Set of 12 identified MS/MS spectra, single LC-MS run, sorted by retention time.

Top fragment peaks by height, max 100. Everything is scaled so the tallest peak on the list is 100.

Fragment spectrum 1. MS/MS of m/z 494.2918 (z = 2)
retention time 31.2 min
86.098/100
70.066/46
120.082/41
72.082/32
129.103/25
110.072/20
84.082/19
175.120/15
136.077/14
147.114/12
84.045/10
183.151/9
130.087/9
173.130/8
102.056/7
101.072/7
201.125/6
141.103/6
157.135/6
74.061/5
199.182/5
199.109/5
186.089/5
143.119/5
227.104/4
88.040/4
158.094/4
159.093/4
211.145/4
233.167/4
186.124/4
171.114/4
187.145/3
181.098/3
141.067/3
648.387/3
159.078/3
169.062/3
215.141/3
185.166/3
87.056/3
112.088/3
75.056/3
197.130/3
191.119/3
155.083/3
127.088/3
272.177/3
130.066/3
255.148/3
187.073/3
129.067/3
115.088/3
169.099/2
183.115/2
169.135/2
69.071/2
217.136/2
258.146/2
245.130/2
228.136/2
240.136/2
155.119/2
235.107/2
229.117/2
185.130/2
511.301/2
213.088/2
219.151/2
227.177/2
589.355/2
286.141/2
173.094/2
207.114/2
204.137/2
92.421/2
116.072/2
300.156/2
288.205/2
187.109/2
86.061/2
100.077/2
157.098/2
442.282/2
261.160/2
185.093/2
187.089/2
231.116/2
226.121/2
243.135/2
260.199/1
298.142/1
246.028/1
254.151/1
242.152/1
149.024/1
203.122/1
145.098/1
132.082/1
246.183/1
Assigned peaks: {"P immonium": 70.066, "V immonium": 72.082, "L/I immonium": 86.098, "D immonium": 88.040, "R-NH3 immonium": 112.088, "F immonium": 120.082, "internal-AP-CO": 141.103, "internal-VA-CO": 143.119, "y1-NH3": 158.094, "a2": 159.078, "b2-H2O": 169.062, "internal-AP": 169.099, "internal-VA": 171.114, "y1": 175.120, "b2": 187.073, "internal-LF-CO": 233.167, "y2-NH3": 255.148, "a3": 258.146, "internal-LF": 261.160, "y2": 272.177, "b3": 286.141, "y4": 442.282, "y5": 589.355}
Match: ADVLFVAPR (fairly confident, 95%)
Monoisotopic mass: 986.5549 Da; Species: Rattus norvegicus

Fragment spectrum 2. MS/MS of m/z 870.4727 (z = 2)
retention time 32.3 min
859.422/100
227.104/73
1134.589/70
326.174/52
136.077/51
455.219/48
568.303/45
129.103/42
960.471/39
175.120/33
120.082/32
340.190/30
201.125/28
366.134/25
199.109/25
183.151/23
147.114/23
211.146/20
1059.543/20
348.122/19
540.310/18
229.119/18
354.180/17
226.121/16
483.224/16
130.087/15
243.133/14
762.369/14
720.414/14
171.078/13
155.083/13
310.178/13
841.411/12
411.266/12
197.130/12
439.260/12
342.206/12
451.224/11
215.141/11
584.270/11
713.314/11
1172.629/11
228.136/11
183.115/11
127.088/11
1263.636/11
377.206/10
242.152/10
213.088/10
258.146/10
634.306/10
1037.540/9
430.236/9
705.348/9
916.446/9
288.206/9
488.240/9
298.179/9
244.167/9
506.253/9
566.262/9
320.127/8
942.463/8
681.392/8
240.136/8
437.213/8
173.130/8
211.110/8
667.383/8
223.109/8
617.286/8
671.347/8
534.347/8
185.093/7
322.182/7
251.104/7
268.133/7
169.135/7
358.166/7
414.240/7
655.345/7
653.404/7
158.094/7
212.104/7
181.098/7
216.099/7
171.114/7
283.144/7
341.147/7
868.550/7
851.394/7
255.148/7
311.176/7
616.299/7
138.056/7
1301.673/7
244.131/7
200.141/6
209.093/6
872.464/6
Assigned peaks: {"y1-H2O": 129.103, "y1-NH3": 130.087, "y1": 147.114, "a2": 183.151, "b2": 211.146, "internal-PGA": 226.121, "y2-H2O": 258.146, "internal-VTP": 298.179, "b3-H2O": 322.182, "internal-PEV": 326.174, "b3": 340.190, "internal-VEL": 342.206, "internal-PGAQ": 354.180, "internal-EVE": 358.166, "y3": 377.206, "a4": 411.266, "b4": 439.260, "internal-PEVE": 455.219, "internal-PGAQE": 483.224, "y4-H2O": 488.240, "y4": 506.253, "a5": 540.310, "b5": 568.303, "internal-PGAQET": 584.270, "y5-H2O": 616.299, "y5-NH3": 617.286, "y5": 634.306, "b6": 681.392, "y6": 705.348, "y7": 762.369, "y8-H2O": 841.411, "y8": 859.422, "y9-H2O": 942.463, "y9": 960.471, "y10": 1059.543, "y11": 1172.629, "y12": 1301.673}
Match: IPEVELVTPGAQETEK (confident, 99%)
Monoisotopic mass: 1738.8989 Da; Species: Rattus norvegicus

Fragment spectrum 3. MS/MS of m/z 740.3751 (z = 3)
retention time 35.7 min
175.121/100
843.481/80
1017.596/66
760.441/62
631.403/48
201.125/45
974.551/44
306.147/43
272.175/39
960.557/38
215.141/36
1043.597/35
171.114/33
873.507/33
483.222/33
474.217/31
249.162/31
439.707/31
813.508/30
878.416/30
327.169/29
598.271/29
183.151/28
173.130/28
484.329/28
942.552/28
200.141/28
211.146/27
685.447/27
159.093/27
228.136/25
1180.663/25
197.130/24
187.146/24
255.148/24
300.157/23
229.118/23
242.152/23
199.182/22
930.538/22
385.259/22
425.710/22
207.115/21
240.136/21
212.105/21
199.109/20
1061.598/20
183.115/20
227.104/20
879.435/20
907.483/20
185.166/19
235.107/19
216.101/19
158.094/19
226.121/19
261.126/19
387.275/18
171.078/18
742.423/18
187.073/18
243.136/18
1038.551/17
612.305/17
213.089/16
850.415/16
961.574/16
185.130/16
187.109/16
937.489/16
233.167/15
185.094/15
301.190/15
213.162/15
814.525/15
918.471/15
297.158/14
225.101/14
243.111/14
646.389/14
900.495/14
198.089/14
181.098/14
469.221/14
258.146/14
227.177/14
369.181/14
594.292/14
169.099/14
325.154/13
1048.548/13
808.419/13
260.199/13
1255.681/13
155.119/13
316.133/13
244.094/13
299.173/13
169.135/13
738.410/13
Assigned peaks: {"y1-NH3": 158.094, "a2": 171.078, "y1": 175.121, "y2-NH3": 255.148, "y2": 272.175, "y3": 385.259, "b8++": 439.707, "b9-H2O++": 474.217, "b9++": 483.222, "y4": 484.329, "b6-H2O": 594.292, "b11-H2O++": 598.271, "b6": 612.305, "y5": 631.403, "y6-H2O": 742.423, "y6": 760.441, "y7-CH4SO": 843.481, "a8": 850.415, "b8": 878.416, "y7": 907.483, "y8-CH4SO": 942.552, "y9-CH4SO": 1043.597}
Match: [Gln->pyro-Glu]-QSGVKEEHSFTVM[Oxidation]EFVLPR (confident, 99%)
Monoisotopic mass: 2218.0729 Da
Probable second peptide in the scan: LGEYGFQNALIVR, 2+, precursor 740.41. Ions: b2 171.114, b3 300.157, y3 387.275, y6 685.447, y7 813.508, y9 1017.596, y10 1180.663

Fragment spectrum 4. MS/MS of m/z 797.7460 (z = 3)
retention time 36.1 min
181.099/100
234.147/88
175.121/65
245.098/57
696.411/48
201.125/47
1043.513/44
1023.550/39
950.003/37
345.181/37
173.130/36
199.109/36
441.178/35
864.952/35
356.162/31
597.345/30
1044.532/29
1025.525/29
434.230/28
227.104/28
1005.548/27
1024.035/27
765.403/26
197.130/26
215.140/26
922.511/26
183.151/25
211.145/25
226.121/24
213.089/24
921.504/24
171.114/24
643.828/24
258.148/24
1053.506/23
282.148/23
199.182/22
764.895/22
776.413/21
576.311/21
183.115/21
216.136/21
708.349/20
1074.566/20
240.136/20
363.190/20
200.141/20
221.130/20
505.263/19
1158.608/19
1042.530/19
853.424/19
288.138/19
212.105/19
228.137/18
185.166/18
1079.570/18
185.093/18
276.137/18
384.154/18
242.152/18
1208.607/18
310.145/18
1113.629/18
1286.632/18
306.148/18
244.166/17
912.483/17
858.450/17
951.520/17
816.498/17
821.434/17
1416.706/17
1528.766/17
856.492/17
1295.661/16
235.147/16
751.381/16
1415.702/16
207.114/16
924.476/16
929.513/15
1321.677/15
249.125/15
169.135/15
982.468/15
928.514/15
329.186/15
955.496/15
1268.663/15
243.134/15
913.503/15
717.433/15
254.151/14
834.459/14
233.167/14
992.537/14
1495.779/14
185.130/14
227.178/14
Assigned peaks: {"b2-CH4SO": 181.099, "y2-H2O": 216.136, "y2": 234.147, "internal-GLS-H2O": 240.136, "b2": 245.098, "internal-GLS": 258.148, "b3-CH4SO": 282.148, "internal-TFG-H2O": 288.138, "internal-TFG": 306.148, "y3-H2O": 345.181, "y3": 363.190, "y4": 434.230, "y5": 505.263, "y6": 576.311, "y13++": 643.828, "y14++": 708.349, "y15++": 764.895, "y15++ M+1": 765.403, "p-CH4SO+++": 776.413, "y16++": 821.434, "y17++": 864.952, "y18-H2O++": 912.483, "y19++": 950.003, "y20++": 1023.550, "y11": 1043.513, "y14": 1415.702, "y14 M+1": 1416.706, "y15": 1528.766}
Match: M[Oxidation]PTFGLSLLESRPSGPEAAAESK (confident, 99%)
Monoisotopic mass: 2390.1788 Da; Species: Rattus norvegicus
Probable second peptide in the scan: LRPTEVPETYYSFNYEALAK, 3+, precursor 797.75. Ions: b5 597.345, b6 696.411, b8 922.511, y8 955.496, y9 1042.530

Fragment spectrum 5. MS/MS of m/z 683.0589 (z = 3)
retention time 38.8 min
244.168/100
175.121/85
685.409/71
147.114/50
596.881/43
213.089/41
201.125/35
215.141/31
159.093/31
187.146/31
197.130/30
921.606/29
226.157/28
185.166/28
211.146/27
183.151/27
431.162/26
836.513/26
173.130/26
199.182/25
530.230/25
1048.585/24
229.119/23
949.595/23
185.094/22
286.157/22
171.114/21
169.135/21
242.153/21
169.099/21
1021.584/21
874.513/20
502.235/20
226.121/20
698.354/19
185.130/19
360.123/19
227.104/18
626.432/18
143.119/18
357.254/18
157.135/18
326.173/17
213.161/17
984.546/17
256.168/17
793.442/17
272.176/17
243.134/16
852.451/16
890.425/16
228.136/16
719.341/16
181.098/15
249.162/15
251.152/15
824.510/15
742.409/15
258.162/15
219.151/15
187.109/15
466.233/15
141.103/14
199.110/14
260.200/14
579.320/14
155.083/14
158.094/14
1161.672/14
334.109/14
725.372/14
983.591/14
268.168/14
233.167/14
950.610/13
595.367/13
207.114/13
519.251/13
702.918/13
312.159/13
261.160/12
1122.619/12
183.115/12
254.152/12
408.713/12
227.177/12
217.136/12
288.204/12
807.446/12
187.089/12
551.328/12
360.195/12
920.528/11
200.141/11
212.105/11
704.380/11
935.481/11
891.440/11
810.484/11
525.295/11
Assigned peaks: {"y1": 147.114, "a2": 183.151, "b2": 211.146, "y2-H2O": 226.157, "y2": 244.168, "b3": 326.173, "y3": 357.254, "b6-CH4SO": 579.320, "y10++": 596.881, "y12++": 702.918, "b13++": 725.372}
Match: IPDM[Oxidation]AVPDVRLPELQLPK (fairly confident, 90%)
Monoisotopic mass: 2046.1183 Da; Species: Rattus norvegicus

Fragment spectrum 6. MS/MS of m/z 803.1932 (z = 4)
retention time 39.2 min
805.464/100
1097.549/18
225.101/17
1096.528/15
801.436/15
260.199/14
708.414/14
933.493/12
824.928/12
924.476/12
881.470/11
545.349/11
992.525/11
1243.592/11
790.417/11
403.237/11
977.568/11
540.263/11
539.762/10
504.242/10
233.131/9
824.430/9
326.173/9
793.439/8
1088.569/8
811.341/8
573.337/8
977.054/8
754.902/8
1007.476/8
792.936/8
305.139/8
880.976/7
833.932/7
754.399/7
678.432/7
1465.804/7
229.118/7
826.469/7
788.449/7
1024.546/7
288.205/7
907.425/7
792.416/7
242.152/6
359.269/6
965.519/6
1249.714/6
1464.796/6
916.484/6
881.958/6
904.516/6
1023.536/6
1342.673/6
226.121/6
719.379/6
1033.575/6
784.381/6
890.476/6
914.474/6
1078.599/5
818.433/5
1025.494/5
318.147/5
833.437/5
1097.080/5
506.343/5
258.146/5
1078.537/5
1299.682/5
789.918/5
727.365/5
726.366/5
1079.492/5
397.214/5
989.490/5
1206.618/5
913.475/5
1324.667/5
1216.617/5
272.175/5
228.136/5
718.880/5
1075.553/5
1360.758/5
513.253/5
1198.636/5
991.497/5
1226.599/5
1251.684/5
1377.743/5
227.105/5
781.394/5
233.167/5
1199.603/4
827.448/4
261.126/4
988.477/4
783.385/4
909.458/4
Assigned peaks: {"internal-GLS": 258.146, "y2": 288.205, "internal-PYG": 318.147, "y7++": 403.237, "y5": 545.349, "y6": 708.414, "b13++": 718.880, "b13++ M+1": 719.379, "b14++": 754.399, "b14++ M+1": 754.902, "b15-NH3++": 781.394, "y7-NH3": 788.449, "b15++": 789.918, "y7": 805.464, "b16-H2O++": 824.430, "b16-NH3++": 824.928, "b7": 826.469, "b16++": 833.437, "b16++ M+1": 833.932, "b17-H2O++": 880.976, "b17-NH3++": 881.470, "y8": 904.516, "b18-H2O++": 924.476, "b18++": 933.493, "b20-H2O++": 1023.536, "y20-NH3++": 1033.575, "b21-NH3++": 1088.569, "b21++": 1097.080, "b11": 1198.636, "b24++": 1251.684, "b12": 1299.682, "b25-NH3++": 1324.667}
Match: ITNNVQRPGFATHAASISPTELVPYGLSLR (fairly confident, 90%)
Monoisotopic mass: 3208.6993 Da; Species: Rattus norvegicus

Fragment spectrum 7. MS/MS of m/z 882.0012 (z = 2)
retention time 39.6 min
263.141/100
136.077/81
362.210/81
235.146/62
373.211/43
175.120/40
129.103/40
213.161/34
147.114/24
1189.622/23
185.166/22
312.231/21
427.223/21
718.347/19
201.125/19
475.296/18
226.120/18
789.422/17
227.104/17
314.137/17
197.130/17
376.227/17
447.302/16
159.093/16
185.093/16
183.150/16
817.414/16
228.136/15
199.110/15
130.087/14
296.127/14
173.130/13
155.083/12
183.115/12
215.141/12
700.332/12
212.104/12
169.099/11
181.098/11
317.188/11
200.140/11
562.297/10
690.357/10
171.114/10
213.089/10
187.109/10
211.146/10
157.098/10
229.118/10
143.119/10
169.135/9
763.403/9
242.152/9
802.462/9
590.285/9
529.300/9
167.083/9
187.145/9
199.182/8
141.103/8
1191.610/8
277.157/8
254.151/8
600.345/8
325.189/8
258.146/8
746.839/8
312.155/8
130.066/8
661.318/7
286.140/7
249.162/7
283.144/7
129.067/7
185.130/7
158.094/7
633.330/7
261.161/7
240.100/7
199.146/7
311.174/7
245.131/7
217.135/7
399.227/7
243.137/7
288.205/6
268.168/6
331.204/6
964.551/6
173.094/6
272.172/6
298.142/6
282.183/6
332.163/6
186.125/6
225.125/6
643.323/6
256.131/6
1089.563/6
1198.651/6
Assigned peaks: {"y1-H2O": 129.103, "y1-NH3": 130.087, "Y immonium": 136.077, "y1": 147.114, "internal-AGV": 228.136, "a2": 235.146, "b2-H2O": 245.131, "internal-GVP": 254.151, "y2-H2O": 258.146, "b2": 263.141, "internal-PSE-H2O": 296.127, "internal-VVL": 312.231, "internal-PSE": 314.137, "internal-AGVP": 325.189, "b3": 362.210, "y3": 373.211, "internal-PSEL": 427.223, "a4": 447.302, "b4": 475.296, "y5": 529.300, "internal-PSELY": 590.285, "y6": 600.345, "y7": 763.403, "y11": 1189.622}
Match: YVVLVPSELYAGVPEK (confident, 99%)
Monoisotopic mass: 1761.9553 Da

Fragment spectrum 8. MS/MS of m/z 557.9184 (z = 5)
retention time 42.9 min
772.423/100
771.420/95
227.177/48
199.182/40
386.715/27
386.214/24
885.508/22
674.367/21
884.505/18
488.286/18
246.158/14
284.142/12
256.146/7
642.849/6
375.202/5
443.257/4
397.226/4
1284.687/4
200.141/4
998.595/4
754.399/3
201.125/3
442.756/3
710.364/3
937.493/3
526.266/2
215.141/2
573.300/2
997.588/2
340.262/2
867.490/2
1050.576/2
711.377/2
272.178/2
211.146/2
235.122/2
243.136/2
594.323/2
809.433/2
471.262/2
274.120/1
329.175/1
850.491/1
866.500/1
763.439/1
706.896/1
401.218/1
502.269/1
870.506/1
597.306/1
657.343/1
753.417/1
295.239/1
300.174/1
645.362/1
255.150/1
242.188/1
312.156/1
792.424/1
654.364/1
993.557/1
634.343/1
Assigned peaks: {"a2": 200.141, "y3": 401.218, "y4": 502.269, "y5": 573.300, "y10++": 594.323, "y11++": 642.849, "y12++": 706.896, "y6": 710.364, "y13++": 763.439, "y7": 809.433, "y15++": 870.506, "y8": 937.493, "y9": 1050.576, "y11": 1284.687}
Match: NIGFSWIEVTILKPHLQVHATPER (fairly confident, 90%)
Monoisotopic mass: 2784.5075 Da; Species: Rattus norvegicus

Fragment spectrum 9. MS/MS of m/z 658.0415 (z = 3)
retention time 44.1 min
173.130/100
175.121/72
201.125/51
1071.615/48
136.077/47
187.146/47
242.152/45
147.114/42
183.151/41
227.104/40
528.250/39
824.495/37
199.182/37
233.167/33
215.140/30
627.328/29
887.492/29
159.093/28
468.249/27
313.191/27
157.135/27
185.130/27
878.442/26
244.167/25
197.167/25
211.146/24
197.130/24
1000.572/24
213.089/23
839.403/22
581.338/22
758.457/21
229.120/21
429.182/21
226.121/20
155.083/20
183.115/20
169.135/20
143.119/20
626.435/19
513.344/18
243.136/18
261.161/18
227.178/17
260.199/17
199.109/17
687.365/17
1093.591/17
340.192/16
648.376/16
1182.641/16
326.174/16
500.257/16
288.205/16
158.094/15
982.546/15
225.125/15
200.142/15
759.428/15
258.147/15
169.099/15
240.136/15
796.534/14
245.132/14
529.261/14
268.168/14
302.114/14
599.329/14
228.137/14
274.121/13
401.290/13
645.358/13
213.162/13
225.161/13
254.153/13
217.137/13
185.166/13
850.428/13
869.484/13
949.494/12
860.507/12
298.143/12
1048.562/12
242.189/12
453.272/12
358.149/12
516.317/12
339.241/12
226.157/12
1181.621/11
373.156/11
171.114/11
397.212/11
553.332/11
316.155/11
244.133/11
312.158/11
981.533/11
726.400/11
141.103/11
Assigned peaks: {"y1": 147.114, "a2": 169.135, "b2": 197.130, "y2-H2O": 226.157, "y2": 244.167, "b3": 326.174, "y3-H2O": 339.241, "a5": 500.257, "b5": 528.250, "a6": 599.329, "b6": 627.328, "y14++": 758.457, "y7": 824.495, "b8": 839.403}
Match: VPEMAVPDVPLPELQLPK (fairly confident, 90%)
Monoisotopic mass: 1971.0751 Da; Species: Rattus norvegicus

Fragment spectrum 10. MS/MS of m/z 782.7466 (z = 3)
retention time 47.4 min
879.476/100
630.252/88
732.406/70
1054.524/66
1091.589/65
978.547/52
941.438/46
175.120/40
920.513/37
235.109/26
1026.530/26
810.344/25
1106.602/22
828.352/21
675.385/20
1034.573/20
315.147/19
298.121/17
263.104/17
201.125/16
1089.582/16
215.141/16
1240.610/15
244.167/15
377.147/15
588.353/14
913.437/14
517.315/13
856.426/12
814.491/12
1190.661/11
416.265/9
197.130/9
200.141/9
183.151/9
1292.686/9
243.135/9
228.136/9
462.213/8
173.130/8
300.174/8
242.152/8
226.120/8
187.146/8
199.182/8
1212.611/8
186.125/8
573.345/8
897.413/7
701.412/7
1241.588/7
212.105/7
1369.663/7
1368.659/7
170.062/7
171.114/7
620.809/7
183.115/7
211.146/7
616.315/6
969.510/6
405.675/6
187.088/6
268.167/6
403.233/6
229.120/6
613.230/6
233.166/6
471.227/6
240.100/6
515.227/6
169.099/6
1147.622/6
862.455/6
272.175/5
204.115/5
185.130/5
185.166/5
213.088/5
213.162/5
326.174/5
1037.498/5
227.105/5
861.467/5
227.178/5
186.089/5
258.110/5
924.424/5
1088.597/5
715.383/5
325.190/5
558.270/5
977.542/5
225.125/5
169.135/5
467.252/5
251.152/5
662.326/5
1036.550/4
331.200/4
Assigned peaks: {"internal-GL": 171.114, "y1": 175.120, "internal-LA": 185.130, "internal-TL-CO": 187.146, "internal-TL-H2O": 197.130, "internal-LL-CO": 199.182, "internal-QV-CO": 200.141, "internal-DP": 213.088, "internal-TL": 215.141, "internal-LL": 227.178, "internal-QV": 228.136, "internal-GLA": 242.152, "internal-LW": 300.174, "internal-WQ": 315.147, "b7-H2O++": 405.675, "y4": 416.265, "b8-H2O++": 462.213, "b8++": 471.227, "b4": 515.227, "y5": 517.315, "y6": 588.353, "b5-NH3": 613.230, "b10++": 620.809, "b5": 630.252, "y7": 675.385, "y8-NH3": 715.383, "y8": 732.406, "b7-H2O": 810.344, "b7": 828.352, "y9-H2O": 861.467, "y9-NH3": 862.455, "y9": 879.476, "b8-NH3": 924.424, "b8": 941.438, "y10": 978.547, "a9": 1026.530, "b9-NH3": 1037.498, "b9": 1054.524, "y11-H2O": 1088.597, "y11-NH3": 1089.582, "y11": 1106.602, "a10": 1212.611, "b10": 1240.610, "y12": 1292.686, "b11": 1368.659, "b11 M+1": 1369.663}
Match: NRDEDPTLLWQVFGSATGLAR (confident, 99%)
Monoisotopic mass: 2345.1764 Da; Species: Rattus norvegicus

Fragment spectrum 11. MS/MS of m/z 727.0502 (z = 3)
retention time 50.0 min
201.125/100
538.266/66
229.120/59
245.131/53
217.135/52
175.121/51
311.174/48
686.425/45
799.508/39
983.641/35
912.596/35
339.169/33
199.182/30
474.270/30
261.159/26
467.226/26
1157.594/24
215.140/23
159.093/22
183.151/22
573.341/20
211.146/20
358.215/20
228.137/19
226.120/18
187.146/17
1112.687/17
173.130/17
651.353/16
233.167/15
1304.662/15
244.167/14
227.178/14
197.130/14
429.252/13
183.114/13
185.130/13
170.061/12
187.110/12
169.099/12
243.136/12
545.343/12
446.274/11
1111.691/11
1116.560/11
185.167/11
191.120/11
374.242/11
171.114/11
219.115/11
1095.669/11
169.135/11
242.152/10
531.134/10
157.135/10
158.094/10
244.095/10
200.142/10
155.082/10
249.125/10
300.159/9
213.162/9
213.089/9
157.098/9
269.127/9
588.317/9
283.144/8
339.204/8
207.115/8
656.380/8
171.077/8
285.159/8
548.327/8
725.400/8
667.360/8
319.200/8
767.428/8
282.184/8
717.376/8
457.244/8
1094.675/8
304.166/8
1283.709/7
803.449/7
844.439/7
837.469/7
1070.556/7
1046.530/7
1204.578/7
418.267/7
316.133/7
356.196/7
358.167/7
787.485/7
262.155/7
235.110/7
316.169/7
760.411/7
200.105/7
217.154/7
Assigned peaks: {"a2": 201.125, "b2": 229.120, "b3": 300.159, "y3": 319.200, "y4": 418.267, "y6": 656.380, "y10": 1070.556, "y11": 1157.594, "y12": 1304.662}
Match: DLAPFLAFFSGDELHTVATK (fairly confident, 90%)
Monoisotopic mass: 2178.0997 Da

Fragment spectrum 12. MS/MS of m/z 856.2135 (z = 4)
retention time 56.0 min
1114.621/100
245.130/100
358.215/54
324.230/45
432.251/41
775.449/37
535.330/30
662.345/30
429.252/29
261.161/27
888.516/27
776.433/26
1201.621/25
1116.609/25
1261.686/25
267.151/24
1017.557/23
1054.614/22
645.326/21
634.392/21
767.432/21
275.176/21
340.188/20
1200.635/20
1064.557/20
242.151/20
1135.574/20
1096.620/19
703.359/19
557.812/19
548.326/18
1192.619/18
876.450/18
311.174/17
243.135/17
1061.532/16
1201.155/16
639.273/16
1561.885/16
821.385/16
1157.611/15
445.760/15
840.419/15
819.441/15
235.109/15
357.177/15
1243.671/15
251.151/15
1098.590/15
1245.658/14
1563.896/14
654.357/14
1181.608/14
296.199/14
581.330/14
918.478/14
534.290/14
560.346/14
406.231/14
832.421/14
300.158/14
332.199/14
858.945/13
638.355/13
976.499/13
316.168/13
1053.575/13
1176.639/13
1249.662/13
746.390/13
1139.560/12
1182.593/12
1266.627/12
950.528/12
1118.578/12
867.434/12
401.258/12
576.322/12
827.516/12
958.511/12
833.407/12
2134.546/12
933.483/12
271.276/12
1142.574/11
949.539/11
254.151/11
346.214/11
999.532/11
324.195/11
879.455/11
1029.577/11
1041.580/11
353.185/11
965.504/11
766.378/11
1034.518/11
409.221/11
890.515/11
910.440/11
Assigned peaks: {"b3": 300.158, "y4": 406.231, "y5": 534.290, "y10++": 557.812, "y6-NH3": 645.326, "y6": 662.345, "y7": 775.449, "y8": 888.516, "y9-H2O": 999.532, "y9": 1017.557, "y10-H2O": 1096.620, "y10": 1114.621, "y22++": 1200.635, "y11-H2O": 1243.671, "y11": 1261.686, "y14": 1561.885}
Match: DLAPFLAFFSGDELHTVATKFPEILQQTASK (fairly confident, 90%)
Monoisotopic mass: 3420.7606 Da; Species: Rattus norvegicus

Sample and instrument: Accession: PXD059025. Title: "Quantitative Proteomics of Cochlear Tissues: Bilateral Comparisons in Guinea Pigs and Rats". Organisms in this study: Rattus norvegicus and Cavia porcellus. Experimental condition: run type: fraction series; material: cochlea (whole tissue); health: healthy; extract: SDS-PAGE in-gel trypsin digest; fraction: gel slice 2. Enzyme used for proteolysis: trypsin. Which instrument and fragmentation? Q Exactive and HCD.